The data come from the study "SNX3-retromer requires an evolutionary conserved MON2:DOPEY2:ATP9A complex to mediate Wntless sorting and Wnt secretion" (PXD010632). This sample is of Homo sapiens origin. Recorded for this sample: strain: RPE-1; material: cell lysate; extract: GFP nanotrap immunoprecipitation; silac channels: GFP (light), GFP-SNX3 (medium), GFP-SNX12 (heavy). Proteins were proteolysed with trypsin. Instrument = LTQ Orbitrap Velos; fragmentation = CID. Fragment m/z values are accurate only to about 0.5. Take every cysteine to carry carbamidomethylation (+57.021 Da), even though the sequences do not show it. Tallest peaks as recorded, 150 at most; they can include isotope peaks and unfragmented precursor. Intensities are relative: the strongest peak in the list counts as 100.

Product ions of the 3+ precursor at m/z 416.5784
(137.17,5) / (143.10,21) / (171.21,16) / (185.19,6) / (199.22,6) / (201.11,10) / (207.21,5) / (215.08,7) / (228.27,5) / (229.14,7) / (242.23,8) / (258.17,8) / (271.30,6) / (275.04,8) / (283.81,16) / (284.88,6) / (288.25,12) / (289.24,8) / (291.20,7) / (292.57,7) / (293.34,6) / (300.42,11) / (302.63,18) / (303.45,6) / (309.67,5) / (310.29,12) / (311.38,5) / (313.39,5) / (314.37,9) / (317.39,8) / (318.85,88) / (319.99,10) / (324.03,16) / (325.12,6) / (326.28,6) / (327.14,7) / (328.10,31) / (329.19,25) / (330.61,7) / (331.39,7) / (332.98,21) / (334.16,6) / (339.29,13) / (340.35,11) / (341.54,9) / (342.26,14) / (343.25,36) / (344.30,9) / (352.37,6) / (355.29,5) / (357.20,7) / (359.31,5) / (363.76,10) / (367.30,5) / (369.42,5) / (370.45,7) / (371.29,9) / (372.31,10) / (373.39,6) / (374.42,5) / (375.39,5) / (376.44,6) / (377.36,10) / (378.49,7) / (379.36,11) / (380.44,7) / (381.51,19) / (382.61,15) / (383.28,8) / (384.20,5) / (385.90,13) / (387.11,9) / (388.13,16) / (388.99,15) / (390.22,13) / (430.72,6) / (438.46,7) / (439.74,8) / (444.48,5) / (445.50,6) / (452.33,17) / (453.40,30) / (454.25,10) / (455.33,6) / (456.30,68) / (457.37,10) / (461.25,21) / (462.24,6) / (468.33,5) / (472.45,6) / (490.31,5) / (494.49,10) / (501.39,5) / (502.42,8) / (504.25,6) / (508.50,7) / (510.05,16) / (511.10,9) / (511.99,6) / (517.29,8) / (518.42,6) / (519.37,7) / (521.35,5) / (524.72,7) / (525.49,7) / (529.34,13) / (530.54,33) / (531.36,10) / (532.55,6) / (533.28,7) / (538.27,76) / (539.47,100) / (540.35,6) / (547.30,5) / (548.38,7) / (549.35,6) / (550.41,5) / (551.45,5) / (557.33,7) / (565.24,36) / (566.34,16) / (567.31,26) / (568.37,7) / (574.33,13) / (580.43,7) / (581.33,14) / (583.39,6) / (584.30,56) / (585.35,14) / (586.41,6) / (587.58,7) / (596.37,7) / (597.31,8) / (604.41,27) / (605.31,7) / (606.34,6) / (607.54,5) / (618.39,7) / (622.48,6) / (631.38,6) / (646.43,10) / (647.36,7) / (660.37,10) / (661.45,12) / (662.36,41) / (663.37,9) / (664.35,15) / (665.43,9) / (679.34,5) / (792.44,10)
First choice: GIK[+8.0142]EEVQLTSK[+8.0142] (secure)
Mods: a heavy SILAC label on K3 and a heavy SILAC label on K11; Calculated monoisotopic mass: 1246.7104 Da; Share of listed intensity explained: 29%; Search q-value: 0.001; Species: Homo sapiens; Stretches of unproven order: G1-I2, K3-E5, S10-K11
Peak identities: 539.47 y9++, 538.27 b10-H2O++, 456.30 y4, 584.30 y5, 565.24 b5, 343.25 y3, 453.40 b8++, 143.10 a2, 566.34 b5 M+1, 171.21 b2, 664.35 b6, 342.26 y6++, 585.35 y5 M+1, 792.44 b7, 457.37 y4 M+1, 242.23 y2